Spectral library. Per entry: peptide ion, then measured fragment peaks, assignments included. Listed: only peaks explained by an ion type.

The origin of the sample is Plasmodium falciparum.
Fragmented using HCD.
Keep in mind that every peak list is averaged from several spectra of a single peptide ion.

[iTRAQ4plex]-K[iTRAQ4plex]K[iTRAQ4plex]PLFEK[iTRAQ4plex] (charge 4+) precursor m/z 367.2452
102.055; 4 immonium E
145.109; 37 intact tag
209.158; 7 b1^2
230.507; 21 b2^3
262.858; 12 b3^3
273.206; 8 y1-H2O
274.190; 2 y1-NH3
291.219; 100 y1
300.553; 10 b4^3
345.257; 17 b2^2
402.249; 19 y2-H2O
420.260; 18 y2
450.326; 5 b4^2
567.329; 12 y3
680.415; 3 y4
Probability: 0.99